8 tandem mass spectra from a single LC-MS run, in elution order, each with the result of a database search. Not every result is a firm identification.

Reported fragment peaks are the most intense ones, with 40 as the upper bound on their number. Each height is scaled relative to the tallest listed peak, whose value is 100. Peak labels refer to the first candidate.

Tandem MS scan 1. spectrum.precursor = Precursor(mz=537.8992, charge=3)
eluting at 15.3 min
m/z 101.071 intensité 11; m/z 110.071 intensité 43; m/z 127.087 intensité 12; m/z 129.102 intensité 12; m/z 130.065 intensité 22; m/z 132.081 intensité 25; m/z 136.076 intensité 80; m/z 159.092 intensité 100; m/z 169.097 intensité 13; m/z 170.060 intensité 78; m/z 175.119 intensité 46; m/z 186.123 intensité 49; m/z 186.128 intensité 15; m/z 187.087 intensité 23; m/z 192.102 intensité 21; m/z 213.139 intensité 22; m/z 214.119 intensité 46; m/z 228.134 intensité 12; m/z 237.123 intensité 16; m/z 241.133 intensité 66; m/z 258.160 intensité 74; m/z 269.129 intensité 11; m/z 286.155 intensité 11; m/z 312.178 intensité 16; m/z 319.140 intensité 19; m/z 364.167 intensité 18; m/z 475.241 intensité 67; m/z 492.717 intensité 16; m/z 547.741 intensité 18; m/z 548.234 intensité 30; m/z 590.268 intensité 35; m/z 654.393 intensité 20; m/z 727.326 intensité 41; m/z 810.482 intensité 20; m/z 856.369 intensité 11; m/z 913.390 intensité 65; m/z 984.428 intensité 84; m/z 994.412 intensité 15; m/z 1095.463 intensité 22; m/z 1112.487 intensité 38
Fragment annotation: 319.140 y2, 110.071 H immonium, 136.076 Y immonium
Best hit: YSGNAGNSLEYHHY
Reliability: toss-up
Neutral mass: 1610.676 Da

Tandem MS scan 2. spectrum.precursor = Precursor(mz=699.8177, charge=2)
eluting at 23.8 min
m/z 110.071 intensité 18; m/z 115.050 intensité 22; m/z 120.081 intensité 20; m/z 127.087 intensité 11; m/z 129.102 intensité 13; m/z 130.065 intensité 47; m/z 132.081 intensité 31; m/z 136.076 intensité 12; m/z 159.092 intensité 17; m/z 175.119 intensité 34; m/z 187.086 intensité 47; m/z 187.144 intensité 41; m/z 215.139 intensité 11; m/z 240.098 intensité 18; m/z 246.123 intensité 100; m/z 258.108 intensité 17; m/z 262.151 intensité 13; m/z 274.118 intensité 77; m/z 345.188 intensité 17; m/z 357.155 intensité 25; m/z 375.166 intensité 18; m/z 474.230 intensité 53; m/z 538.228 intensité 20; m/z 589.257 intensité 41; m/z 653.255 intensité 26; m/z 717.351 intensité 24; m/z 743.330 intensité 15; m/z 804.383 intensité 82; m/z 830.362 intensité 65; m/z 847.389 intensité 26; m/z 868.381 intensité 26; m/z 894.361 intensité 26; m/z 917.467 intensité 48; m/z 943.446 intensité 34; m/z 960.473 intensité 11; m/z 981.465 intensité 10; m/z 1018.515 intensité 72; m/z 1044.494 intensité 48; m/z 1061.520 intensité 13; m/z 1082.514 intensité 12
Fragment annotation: 175.119 y1, 262.151 y2, 538.228 y4, 653.255 y5, 274.118 b2, 375.166 b3, 345.188 y3-CH4SO, 474.230 y4-CH4SO, 589.257 y5-CH4SO, 847.389 y7-CH4SO, 894.361 y7-NH3, 960.473 y8-CH4SO, 1061.520 y9-CH4SO, 357.155 b3-H2O, 246.123 a2, 159.092 W immonium
Best hit: SWTLSK(+43.01)DEM(+15.99)SR
Reliability: very likely
Error: -2.6 ppm | Species: Scylla paramamosain | Neutral mass: 1397.621 Da

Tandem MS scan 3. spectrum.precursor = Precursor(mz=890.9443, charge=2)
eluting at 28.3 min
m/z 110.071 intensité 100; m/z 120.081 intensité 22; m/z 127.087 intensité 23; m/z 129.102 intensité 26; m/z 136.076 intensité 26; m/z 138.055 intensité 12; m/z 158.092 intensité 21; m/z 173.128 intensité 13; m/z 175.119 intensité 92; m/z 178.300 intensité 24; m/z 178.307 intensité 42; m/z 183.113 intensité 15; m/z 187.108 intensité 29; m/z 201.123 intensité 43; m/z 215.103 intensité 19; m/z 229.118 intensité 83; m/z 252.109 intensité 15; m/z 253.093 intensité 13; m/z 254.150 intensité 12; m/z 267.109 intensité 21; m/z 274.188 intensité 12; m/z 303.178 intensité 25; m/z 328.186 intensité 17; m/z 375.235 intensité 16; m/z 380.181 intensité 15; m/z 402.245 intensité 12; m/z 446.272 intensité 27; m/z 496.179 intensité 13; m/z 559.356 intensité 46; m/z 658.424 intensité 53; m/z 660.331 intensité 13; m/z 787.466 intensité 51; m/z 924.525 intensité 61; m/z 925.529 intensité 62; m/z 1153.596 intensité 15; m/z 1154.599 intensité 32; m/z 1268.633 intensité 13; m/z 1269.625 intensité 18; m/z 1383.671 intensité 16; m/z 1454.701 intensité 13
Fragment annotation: 175.119 y1, 274.188 y2, 375.235 y3, 446.272 y4, 559.356 y5, 658.424 y6, 787.466 y7, 924.525 y8, 1153.596 y10, 1268.633 y11, 229.118 b2, 328.186 b3, 158.092 y1-NH3, 201.123 a2, 187.108 int(DV-CO), 215.103 int(DV), 253.093 int(DH), 267.109 int(HE), 496.179 int(NDHE), 110.071 H immonium, 925.529 y8 M+1, 1269.625 y11 M+1
Best hit: IDVANN(+0.98)NDHEVLATVR
Reliability: very likely
Other contenders: IDVANNN(+0.98)DHEVLATVR - long shot
Error: -0.6 ppm | Species: Scylla paramamosain | Neutral mass: 1779.874 Da

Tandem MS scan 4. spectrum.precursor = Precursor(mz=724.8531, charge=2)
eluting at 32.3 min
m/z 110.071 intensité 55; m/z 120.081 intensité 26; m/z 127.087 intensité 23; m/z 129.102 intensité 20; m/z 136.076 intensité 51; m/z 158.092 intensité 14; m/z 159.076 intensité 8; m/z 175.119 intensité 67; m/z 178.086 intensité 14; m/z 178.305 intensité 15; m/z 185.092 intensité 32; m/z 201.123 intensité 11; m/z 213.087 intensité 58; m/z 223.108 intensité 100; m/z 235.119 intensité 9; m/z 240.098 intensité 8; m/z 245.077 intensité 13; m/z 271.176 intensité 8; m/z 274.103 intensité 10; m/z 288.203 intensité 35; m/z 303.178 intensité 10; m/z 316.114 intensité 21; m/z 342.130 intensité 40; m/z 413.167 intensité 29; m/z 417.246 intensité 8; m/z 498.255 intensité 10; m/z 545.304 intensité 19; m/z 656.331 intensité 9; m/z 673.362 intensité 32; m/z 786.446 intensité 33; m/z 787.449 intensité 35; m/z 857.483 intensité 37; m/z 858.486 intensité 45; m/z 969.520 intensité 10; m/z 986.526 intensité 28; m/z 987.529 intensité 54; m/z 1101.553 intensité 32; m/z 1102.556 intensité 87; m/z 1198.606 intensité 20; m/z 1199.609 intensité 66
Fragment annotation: 175.119 y1, 288.203 y2, 417.246 y3, 545.304 y4, 673.362 y5, 786.446 y6, 857.483 y7, 986.526 y8, 1101.553 y9, 1198.606 y10, 158.092 y1-NH3, 271.176 y2-NH3, 656.331 y5-NH3, 223.108 a2, 185.092 int(PD-CO), 213.087 int(PD), 245.077 int(DE), 316.114 int(DEA), 342.130 int(PDE), 413.167 int(PDEA), 136.076 Y immonium
Best hit: SYPDEALQQELR
Reliability: near certain
Error: -1.8 ppm | Species: Scylla paramamosain | Neutral mass: 1447.692 Da

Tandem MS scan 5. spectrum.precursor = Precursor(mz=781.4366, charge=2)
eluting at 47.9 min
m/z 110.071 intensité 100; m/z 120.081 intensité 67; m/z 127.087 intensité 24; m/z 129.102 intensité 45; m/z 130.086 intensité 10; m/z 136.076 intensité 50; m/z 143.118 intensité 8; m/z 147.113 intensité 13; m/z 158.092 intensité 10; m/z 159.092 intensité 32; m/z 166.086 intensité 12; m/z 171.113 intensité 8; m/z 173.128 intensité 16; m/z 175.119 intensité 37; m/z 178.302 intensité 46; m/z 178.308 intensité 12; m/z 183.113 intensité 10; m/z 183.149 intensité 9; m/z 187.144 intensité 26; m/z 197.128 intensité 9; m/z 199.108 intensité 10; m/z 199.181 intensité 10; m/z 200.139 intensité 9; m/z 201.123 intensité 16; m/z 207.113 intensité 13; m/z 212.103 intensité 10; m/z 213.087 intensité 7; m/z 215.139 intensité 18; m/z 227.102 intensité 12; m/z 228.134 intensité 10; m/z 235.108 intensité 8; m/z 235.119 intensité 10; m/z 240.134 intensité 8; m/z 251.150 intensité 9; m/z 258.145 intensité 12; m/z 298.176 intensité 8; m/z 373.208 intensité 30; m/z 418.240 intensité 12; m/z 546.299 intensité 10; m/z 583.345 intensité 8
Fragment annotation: 147.113 y1, 373.208 y3, 583.345 y5, 129.102 y1-H2O, 130.086 y1-NH3, 258.145 y2-H2O, 120.081 F immonium
Best hit: KIEFSFLNPLPEK
Reliability: toss-up
Neutral mass: 1560.859 Da

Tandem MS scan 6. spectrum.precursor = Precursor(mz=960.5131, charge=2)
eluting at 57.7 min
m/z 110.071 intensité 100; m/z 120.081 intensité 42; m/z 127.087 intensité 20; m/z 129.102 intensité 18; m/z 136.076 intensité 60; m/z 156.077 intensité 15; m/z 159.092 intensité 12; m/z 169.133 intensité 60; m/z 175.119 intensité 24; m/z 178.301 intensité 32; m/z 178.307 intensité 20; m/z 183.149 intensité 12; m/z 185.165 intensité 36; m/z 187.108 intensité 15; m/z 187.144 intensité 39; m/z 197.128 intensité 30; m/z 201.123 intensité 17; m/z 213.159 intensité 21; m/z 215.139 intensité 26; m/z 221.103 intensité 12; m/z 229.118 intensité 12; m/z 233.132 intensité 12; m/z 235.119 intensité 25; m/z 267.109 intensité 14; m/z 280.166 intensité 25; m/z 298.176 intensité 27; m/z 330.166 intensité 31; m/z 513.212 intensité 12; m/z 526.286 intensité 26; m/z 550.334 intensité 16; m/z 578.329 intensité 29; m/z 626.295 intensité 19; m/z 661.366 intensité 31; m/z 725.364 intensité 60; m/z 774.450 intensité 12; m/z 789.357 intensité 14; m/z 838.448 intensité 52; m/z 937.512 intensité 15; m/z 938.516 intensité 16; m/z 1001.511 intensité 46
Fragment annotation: 213.159 b2, 578.329 b5, 725.364 b6, 838.448 b7, 1001.511 b8, 661.366 b6-CH4SO, 774.450 b7-CH4SO, 937.512 b8-CH4SO, 185.165 a2, 550.334 a5, 280.166 int(PVT-H2O), 298.176 int(PVT), 330.166 int(TLD), 513.212 int(VEHM(+15.99)), 526.286 int(PVTLD), 110.071 H immonium, 136.076 Y immonium, 938.516 b8-CH4SO M+1
Best hit: VIVEHM(+15.99)IYPVTLDVLY
Reliability: likely
Neutral mass: 1919.012 Da

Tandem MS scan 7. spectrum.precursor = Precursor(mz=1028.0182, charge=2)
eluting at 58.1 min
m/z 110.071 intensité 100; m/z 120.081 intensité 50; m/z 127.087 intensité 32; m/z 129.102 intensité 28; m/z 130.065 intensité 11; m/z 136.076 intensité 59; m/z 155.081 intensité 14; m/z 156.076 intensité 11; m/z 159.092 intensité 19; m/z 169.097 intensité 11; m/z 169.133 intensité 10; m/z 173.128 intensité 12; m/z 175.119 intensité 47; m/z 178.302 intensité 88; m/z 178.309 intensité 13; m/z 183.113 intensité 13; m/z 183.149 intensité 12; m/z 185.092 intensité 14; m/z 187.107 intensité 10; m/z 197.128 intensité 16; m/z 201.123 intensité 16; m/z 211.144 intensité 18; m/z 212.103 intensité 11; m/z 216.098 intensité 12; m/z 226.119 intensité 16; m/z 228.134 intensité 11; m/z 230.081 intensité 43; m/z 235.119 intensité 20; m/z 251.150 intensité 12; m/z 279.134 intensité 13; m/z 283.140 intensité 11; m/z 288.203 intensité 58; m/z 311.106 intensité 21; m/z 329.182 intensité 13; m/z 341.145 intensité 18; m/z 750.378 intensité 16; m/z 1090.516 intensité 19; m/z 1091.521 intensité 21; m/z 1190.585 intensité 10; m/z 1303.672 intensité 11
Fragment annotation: 175.119 y1, 288.203 y2, 750.378 y6, 1090.516 y9, 311.106 b2, 329.182 int(LTN), 341.145 int(PQD), 120.081 F immonium, 136.076 Y immonium, 1091.521 y9 M+1
Best hit: YM(+15.99)LTNIIVPQDFEADLR as its M+1 isotope
Reliability: toss-up
Neutral mass: 2054.022 Da (M+1 peak)

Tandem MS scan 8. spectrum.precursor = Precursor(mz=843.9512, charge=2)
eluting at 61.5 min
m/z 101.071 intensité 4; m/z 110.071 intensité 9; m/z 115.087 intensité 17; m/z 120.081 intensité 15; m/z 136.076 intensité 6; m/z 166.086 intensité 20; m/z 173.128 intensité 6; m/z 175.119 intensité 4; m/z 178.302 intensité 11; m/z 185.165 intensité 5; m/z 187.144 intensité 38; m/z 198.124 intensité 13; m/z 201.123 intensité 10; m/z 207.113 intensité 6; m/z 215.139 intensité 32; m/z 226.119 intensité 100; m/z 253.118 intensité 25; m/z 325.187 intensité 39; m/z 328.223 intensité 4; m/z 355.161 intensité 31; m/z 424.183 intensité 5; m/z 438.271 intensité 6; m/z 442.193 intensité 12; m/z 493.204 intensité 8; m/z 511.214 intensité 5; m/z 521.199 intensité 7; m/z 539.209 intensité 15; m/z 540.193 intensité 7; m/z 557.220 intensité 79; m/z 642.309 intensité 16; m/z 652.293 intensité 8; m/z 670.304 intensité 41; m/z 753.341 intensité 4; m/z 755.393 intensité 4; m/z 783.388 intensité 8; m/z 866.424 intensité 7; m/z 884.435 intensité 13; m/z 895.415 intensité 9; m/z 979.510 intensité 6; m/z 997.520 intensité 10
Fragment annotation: 166.086 y1, 253.118 y2, 215.139 b2, 328.223 b3, 884.435 b8, 997.520 b9, 866.424 b8-H2O, 979.510 b9-H2O, 187.144 a2, 325.187 int(PQV), 355.161 int(PQE), 438.271 int(IPQV), 442.193 int(PQES), 557.220 int(PQESD), 670.304 int(PQESDI), 101.071 Q immonium, 120.081 F immonium
Best hit: TLLPQESDIPQVISF
Reliability: very likely
Error: +0.1 ppm | Species: Scylla paramamosain | Neutral mass: 1685.888 Da

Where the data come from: Sample species: Scylla paramamosain. Gill proteins extracted with 8 M urea and sonication, cleaned up, separated by SDS-PAGE in five fractions, in-gel trypsin digestion, fractions pooled; C18 nanoLC with 194 min gradient on Orbitrap Fusion Lumos, DDA HCD; MaxQuant LFQ. Enzyme used for proteolysis: trypsin. Run on Orbitrap Fusion Lumos, fragmented with HCD.